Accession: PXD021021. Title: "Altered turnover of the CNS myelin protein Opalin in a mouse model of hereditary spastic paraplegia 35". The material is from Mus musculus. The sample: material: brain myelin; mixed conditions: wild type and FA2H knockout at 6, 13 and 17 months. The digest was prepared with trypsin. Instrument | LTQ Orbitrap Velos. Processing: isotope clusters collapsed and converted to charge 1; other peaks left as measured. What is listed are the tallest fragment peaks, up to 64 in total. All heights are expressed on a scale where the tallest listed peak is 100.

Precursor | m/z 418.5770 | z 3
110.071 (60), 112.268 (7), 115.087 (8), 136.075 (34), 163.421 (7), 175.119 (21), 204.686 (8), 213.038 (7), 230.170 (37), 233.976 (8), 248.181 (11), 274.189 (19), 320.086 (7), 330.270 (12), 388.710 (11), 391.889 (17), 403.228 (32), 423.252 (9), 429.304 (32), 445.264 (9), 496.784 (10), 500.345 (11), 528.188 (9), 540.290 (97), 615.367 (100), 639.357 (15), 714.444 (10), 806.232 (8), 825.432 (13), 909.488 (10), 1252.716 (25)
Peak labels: y1+ +R = 175.119; y2+ +V = 274.189; y3+ +E = 403.228; y4+ +H = 540.290; y5+ +V = 639.357; y7+ +AD = 825.432; b2+ +K[+229.1629]A = 429.304; b3+ +A = 500.345; b4+ +D = 615.367; b5+ +V = 714.444; a1+ = 330.270; immonium H = 110.071; intact tag = 230.170
Ranking:
  K[+229.1629]AADVHEVR	0.95
PTMs: a TMT 6/10/11-plex tag on K1
Monoisotopic mass: 1252.7091 Da
Mass error: +0.1 ppm
Explained intensity: 69%
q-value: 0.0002
Source protein: Pyruvate kinase PKM (Pkm, P52480)
Neutral mass: 1252.709 Da
Residues whose order the peaks leave open: K1-A2